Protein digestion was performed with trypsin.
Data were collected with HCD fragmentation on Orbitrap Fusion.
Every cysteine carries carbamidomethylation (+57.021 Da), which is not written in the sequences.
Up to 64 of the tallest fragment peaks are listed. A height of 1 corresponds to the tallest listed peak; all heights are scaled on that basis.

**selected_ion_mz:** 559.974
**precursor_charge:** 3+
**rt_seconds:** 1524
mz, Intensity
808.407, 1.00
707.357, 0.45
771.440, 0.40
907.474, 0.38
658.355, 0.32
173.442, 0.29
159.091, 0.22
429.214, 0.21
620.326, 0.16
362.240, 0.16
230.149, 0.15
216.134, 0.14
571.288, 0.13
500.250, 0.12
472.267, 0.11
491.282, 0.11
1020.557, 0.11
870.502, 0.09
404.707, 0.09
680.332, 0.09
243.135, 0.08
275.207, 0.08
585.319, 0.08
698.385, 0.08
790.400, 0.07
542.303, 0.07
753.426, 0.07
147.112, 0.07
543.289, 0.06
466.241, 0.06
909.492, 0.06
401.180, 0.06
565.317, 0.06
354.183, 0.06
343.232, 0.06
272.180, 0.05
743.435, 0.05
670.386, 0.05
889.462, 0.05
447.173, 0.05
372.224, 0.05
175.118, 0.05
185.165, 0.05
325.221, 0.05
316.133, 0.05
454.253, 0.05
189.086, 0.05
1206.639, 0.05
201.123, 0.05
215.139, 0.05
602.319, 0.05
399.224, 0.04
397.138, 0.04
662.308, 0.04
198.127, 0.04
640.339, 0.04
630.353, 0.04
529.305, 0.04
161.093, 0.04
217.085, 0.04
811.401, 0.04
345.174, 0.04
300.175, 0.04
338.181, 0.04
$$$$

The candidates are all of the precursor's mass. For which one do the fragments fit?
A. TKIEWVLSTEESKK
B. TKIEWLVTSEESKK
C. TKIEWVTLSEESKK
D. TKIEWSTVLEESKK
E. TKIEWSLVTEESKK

Option B: TKIEWLVTSEESKK. Compare the matched b and y ions: 14 for A, 17 for B, 13 for C, 11 for D and 11 for E.

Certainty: 99%
Fragment ions:
y7: 808.407
y6: 707.357
b6: 771.440
y8: 907.474
b5: 658.355
immonium W: 159.091
internal-IEW: 429.214
y5: 620.326
y3: 362.240
b2: 230.149
internal-SK: 216.134
y4: 491.282
y9: 1020.557
b7: 870.502
y7²⁺: 404.707
internal-IE: 243.135
y2: 275.207
b10-H2O²⁺: 585.319
y7-H2O: 790.400
b6-H2O: 753.426
y1: 147.112
y6²⁺: 354.183
b3: 343.232
y8-H2O: 889.462
internal-TSEE: 447.173
b3-H2O: 325.221
internal-TS: 189.086
y10: 1206.639
internal-VT: 201.123
internal-IE-CO: 215.139
y5-H2O: 602.319
b5-H2O: 640.339
internal-TS-CO: 161.093
y6-H2O²⁺: 345.174